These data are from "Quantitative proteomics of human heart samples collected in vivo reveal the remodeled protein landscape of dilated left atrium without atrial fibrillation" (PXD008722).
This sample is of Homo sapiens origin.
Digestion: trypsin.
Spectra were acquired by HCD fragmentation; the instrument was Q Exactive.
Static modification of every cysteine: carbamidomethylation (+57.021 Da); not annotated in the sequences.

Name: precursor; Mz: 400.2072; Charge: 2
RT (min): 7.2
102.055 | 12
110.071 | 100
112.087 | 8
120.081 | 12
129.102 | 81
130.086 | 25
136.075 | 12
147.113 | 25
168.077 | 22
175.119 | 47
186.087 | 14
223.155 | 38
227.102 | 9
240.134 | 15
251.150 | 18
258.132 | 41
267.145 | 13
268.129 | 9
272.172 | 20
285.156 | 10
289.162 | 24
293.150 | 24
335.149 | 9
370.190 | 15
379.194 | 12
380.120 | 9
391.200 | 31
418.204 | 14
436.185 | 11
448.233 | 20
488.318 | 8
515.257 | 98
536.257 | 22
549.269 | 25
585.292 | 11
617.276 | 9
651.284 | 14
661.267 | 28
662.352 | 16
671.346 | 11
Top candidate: QGVPENR, very high, 99%
PTMs: none | Formula: C32H54N12O12 | Calculated mass: 798.3984 Da | Mass error: +1.8 ppm | Matched intensity: 38% | Bond coverage: 6 of 6 | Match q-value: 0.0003 | Protein match: Plasma membrane calcium-transporting ATPase 4 (ATP2B4, P23634) | Residues: 304-310 | Neutral mass: 798.400 Da | Order taken from the database: none
Annotated peaks: y1 +R at 175.119 | y2 +N at 289.162 | y3 +E at 418.204 | y4 +P at 515.257 | y4²⁺ at 258.132 | y6 +GV at 671.346 | b2 +QG at 186.087 | b3 +V at 285.156 | b2-H2O at 168.077 | b3-H2O at 267.145 | b3-NH3 at 268.129 | parent-H2O²⁺ at 391.200 | immonium E at 102.055 | immonium R-NH3 at 112.087